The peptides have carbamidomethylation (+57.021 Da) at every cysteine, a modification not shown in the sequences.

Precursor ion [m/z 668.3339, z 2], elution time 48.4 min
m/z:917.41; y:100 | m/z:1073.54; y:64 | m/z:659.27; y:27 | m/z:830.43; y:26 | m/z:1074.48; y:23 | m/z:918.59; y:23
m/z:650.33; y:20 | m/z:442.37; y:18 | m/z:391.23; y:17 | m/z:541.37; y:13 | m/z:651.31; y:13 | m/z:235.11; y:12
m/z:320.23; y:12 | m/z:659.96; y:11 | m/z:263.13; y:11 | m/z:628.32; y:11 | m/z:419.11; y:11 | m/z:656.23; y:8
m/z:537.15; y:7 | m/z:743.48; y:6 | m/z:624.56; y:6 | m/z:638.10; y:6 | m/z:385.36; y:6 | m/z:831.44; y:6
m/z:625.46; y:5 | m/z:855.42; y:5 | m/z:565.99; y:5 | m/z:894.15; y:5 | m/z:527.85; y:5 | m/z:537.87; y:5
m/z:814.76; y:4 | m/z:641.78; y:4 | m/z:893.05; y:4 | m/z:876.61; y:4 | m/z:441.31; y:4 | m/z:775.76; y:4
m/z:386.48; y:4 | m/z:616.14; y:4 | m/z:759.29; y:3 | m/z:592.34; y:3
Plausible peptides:
  YVGVSSDSVGGFR[Label:13C(6)], high, 99%
Elemental formula: C52[13C]6H88N16O20; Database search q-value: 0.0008; Protein's organism: Mus musculus; Neutral mass: 1334.653 Da; Order not fixed by the main ion series: Y1-V2, G11-R13
Ions assigned:
m/z:917.41; y:100; ion:y9+ | m/z:1073.54; y:64; ion:y11+ | m/z:659.27; y:27; ion:precursor-H2O++ | m/z:830.43; y:26; ion:y8+ | m/z:1074.48; y:23; ion:y11+ isotope | m/z:918.59; y:23; ion:y9+ isotope
m/z:650.33; y:20; ion:unassigned | m/z:442.37; y:18; ion:y4+ | m/z:391.23; y:17; ion:a4+ | m/z:541.37; y:13; ion:y5+ | m/z:651.31; y:13; ion:unassigned | m/z:235.11; y:12; ion:a2+
m/z:320.23; y:12; ion:b3+ | m/z:659.96; y:11; ion:unassigned | m/z:263.13; y:11; ion:b2+ | m/z:628.32; y:11; ion:y6+ | m/z:419.11; y:11; ion:b4+ | m/z:656.23; y:8; ion:unassigned
m/z:537.15; y:7; ion:unassigned | m/z:743.48; y:6; ion:y7+ | m/z:624.56; y:6; ion:unassigned | m/z:638.10; y:6; ion:unassigned | m/z:385.36; y:6; ion:y3+ | m/z:831.44; y:6; ion:y8+ isotope
m/z:625.46; y:5; ion:unassigned | m/z:855.42; y:5; ion:unassigned | m/z:565.99; y:5; ion:unassigned | m/z:894.15; y:5; ion:unassigned | m/z:527.85; y:5; ion:unassigned | m/z:537.87; y:5; ion:unassigned
m/z:814.76; y:4; ion:unassigned | m/z:641.78; y:4; ion:unassigned | m/z:893.05; y:4; ion:unassigned | m/z:876.61; y:4; ion:b9-H2O+ | m/z:441.31; y:4; ion:unassigned | m/z:775.76; y:4; ion:unassigned
m/z:386.48; y:4; ion:unassigned | m/z:616.14; y:4; ion:unassigned | m/z:759.29; y:3; ion:unassigned | m/z:592.34; y:3; ion:unassigned

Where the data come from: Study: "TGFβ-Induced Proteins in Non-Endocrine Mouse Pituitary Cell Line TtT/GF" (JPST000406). Sample origin: Mus musculus. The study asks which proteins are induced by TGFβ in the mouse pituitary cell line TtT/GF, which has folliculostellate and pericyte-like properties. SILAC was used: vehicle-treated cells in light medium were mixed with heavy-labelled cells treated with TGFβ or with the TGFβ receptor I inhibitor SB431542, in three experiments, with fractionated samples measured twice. Sample details: strain: TtT/GF; material: cultured cells; silac mix: vehicle (light) and TGFβ (heavy); fraction: fraction 11. Proteolysis was carried out with trypsin. The instrument in this experiment was LTQ Orbitrap. Fragments were measured at unit resolution, so match them within 0.5 m/z.